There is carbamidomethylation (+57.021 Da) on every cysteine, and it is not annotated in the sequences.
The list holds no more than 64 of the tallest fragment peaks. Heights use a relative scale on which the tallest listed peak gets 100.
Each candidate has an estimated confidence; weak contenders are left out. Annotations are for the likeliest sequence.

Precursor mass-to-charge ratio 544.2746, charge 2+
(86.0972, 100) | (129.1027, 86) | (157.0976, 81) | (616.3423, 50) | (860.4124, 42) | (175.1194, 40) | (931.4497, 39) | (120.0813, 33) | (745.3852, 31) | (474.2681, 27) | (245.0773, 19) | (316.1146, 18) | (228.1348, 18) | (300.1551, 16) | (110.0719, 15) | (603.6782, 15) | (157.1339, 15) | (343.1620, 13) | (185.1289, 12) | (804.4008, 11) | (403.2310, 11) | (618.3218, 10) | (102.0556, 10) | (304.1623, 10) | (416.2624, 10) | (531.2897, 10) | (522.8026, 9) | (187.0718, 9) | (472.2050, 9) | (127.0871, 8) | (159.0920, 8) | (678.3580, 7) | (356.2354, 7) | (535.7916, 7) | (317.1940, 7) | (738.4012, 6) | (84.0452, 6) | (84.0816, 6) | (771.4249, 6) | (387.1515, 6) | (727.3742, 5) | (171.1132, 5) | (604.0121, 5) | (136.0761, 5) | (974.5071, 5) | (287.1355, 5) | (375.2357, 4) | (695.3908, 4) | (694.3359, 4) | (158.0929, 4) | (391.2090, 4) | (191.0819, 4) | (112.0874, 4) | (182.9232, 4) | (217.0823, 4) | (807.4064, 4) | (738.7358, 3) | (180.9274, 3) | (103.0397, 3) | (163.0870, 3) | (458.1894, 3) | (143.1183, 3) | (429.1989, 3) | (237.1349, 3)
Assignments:
  175.1194 y1
  304.1623 y2
  403.2310 y3
  474.2681 y4
  616.3423 y6
  745.3852 y7
  860.4124 y8
  931.4497 y9
  157.0976 b1
  228.1348 b2
  343.1620 b3
  472.2050 b4
  158.0929 y1-NH3
  287.1355 y2-NH3
  727.3742 y7-H2O
  129.1027 a1
  143.1183 AV-CO internal
  171.1132 AV internal
  187.0718 AD internal
  217.0823 DE-CO internal
  245.0773 DE internal
  300.1551 AVE internal
  316.1146 ADE internal
  387.1515 ADEA internal
  84.0452 imm(E-H2O)
  86.0972 imm(L/I)
  102.0556 imm(E)
  112.0874 imm(R-NH3)
Call: (+43.01)-LADEAAAVER, 90%
Mods: carbamylation on the N-terminus
Molecular formula: C44H74N14O18
Mass error: +3.8 ppm
Intensity explained: 71%
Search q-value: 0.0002
From protein: Ribulose-phosphate 3-epimerase (rpe, A0A0S4KSD2)
Measured neutral mass: 1086.535 Da

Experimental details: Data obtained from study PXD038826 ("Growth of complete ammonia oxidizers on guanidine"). Origin (species): Candidatus Nitrospira inopinata. Proteomics of the comammox bacterium Nitrospira inopinata grown on guanidine or ammonium as sole substrate. The design compares protein expression between the two substrate treatments, with replicate cultures. Proteolysis: trypsin. Fragmentation by HCD; spectra measured on Q Exactive HF.